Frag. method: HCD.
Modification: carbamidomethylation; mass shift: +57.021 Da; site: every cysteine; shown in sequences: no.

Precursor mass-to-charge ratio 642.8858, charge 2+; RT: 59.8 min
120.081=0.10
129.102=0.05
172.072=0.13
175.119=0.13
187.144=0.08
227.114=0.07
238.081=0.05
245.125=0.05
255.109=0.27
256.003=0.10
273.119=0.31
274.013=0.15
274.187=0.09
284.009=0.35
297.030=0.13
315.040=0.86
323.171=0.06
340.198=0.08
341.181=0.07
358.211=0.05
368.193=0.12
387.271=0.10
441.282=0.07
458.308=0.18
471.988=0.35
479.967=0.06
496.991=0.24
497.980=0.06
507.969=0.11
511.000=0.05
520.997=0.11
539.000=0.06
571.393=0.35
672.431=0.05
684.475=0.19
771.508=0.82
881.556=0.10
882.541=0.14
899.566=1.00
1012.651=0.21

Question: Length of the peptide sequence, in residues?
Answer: 12 amino acid residues.

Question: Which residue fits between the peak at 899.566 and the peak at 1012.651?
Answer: The gap is 113.085, which matches leucine or isoleucine (L/I), residue mass 113.084.

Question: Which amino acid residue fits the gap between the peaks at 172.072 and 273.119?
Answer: The interval measures 101.047 and matches threonine (T), residue mass 101.048.

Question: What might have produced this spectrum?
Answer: GNTLQSILAIVR
How sure: 0.99

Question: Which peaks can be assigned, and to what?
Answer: 175.119: y1; 274.187: y2; 387.271: y3; 458.308: y4; 571.393: y5; 684.475: y6; 771.508: y7; 899.566: y8; 1012.651: y9; 172.072: b2; 273.119: b3; 441.282: y4-NH3; 881.556: y8-H2O; 882.541: y8-NH3; 255.109: b3-H2O; 368.193: b4-H2O; 245.125: a3